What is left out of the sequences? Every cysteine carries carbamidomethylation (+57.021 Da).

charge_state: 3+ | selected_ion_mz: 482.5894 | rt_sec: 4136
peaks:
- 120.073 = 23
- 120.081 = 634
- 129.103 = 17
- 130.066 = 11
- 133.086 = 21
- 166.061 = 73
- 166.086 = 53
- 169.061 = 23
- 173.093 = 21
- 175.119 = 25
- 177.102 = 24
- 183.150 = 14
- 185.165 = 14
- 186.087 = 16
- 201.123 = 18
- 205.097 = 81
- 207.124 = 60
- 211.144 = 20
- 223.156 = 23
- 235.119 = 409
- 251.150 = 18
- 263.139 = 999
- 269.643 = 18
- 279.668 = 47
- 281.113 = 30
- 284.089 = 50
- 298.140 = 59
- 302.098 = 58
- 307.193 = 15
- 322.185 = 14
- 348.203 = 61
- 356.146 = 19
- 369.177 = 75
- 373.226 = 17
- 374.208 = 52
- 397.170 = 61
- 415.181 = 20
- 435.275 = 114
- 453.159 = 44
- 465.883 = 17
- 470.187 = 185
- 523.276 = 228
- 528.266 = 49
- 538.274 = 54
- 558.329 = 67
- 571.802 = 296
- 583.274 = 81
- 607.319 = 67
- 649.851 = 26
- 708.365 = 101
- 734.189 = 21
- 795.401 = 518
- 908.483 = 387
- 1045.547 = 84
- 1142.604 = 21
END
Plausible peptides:
  FGVPHISTGDLFR: 99%
Modified residues: none
Formula: C67H100N18O18
Calculated monoisotopic mass: 1444.7463 Da
Share of listed intensity explained: 59%
Bonds covered: 11 of 12
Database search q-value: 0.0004
Measured neutral mass: 1444.746 Da
Fragment ions: imm. F at 120.081, y1 at 175.119, a2 at 177.102, int(IS) at 201.123, b2 at 205.097, int(PH-CO) at 207.124, int(HI-CO) at 223.156, int(PH) at 235.119, int(HI) at 251.150, b5++ at 269.643, y2 at 322.185, int(PHI) at 348.203, y3 at 435.275, y9++ at 523.276, b5 at 538.274, y10++ at 571.802, y5 at 607.319, y12++ at 649.851, y6 at 708.365, y7 at 795.401, y8 at 908.483, y9 at 1045.547, y10 at 1142.604

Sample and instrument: Digestion was done with trypsin. Acquisition details: instrument Q Exactive, fragmentation HCD.